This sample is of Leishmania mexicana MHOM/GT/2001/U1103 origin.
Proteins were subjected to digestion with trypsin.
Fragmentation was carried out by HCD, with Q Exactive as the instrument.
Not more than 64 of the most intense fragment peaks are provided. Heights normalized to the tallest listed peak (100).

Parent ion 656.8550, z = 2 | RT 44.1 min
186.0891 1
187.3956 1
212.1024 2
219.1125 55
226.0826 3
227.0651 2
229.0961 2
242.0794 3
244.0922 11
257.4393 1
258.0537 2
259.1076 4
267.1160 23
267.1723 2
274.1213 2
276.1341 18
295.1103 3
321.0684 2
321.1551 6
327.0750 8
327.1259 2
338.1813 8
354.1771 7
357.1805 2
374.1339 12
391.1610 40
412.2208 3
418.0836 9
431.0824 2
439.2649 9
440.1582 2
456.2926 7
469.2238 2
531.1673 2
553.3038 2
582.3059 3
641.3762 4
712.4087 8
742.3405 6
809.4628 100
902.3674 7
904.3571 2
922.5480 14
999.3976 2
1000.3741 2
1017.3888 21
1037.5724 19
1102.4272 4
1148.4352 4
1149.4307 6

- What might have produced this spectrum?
  1. FQDLPAANPALR [confident]

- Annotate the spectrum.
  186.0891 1 int AN
187.3956 1 none
212.1024 2 int NP
219.1125 55 none
226.0826 3 none
227.0651 2 none
229.0961 2 none
242.0794 3 none
244.0922 11 int QD
257.4393 1 none
258.0537 2 none
259.1076 4 b2-NH3
267.1160 23 none
267.1723 2 none
274.1213 2 none
276.1341 18 b2
295.1103 3 none
321.0684 2 none
321.1551 6 none
327.0750 8 none
327.1259 2 none
338.1813 8 none
354.1771 7 int PAAN
357.1805 2 none
374.1339 12 b3-NH3
391.1610 40 b3
412.2208 3 none
418.0836 9 none
431.0824 2 none
439.2649 9 y4-NH3
440.1582 2 none
456.2926 7 y4
469.2238 2 none
531.1673 2 none
553.3038 2 y5-NH3
582.3059 3 none
641.3762 4 y6
712.4087 8 y7
742.3405 6 none
809.4628 100 y8
902.3674 7 none
904.3571 2 none
922.5480 14 y9
999.3976 2 none
1000.3741 2 none
1017.3888 21 none
1037.5724 19 y10
1102.4272 4 none
1148.4352 4 none
1149.4307 6 none

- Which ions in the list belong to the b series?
  b2 and b3.